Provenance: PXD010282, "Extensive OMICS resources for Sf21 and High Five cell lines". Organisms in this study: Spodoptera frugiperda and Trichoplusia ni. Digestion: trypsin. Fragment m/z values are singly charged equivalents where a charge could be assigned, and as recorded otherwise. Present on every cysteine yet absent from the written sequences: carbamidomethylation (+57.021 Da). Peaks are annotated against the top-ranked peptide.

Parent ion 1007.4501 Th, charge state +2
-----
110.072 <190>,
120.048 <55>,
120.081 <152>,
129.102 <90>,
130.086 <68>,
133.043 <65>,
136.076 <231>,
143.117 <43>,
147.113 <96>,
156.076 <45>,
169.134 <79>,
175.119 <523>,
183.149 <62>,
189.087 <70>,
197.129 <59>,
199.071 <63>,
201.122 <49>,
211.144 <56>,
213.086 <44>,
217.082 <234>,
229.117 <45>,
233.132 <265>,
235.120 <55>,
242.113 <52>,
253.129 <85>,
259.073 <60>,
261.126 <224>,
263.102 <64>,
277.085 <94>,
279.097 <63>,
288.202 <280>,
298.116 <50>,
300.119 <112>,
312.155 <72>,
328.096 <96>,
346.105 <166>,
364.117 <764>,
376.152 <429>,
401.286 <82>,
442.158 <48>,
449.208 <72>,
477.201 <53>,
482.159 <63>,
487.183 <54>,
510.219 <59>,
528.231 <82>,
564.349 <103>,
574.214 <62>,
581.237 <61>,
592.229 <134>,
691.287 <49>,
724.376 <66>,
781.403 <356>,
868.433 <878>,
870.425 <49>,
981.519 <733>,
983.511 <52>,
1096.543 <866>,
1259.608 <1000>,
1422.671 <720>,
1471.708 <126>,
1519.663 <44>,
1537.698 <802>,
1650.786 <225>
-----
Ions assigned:
175.119	y_1 +R
288.202	y_2 +L
401.286	y_3 +I
564.349	y_4 +Y
724.376	y_5 +C
781.403	y_6 +G
868.433	y_7 +S
981.519	y_8 +I
1096.543	y_9 +D
1259.608	y_10 +Y
1422.671	y_11 +Y
1537.698	y_12 +D
1650.786	y_13 +I
217.082	b_2 +SE
364.117	b_3 +M(+15.99)
477.201	b_4 +I
592.229	b_5 +D
199.071	b_2-H2O
300.119	b_3-CH4SO
346.105	b_3-H2O
528.231	b_5-CH4SO
574.214	b_5-H2O
189.087	a_2
449.208	a_4
201.122	int. IS
229.117	int. ID
233.132	int. M(+15.99)I-CO
259.073	int. EM(+15.99)-H2O
261.126	int. M(+15.99)I
277.085	int. EM(+15.99)
279.097	int. DY
376.152	int. M(+15.99)ID
442.158	int. DYY
133.043	immonium C(cam)
136.076	immonium Y
Best hit: SEM(+15.99)IDYYDISGCYILR
P(correct): 0.99
Runners-up: none in contention
Mods: oxidation on M3 | Chemical formula: C88H132N20O30S2 | Monoisotopic mass: 2012.8860 Da | Precursor error: -0.2 ppm | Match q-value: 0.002 | Measured neutral mass: 2012.886 Da | Order taken from the database: S1-E2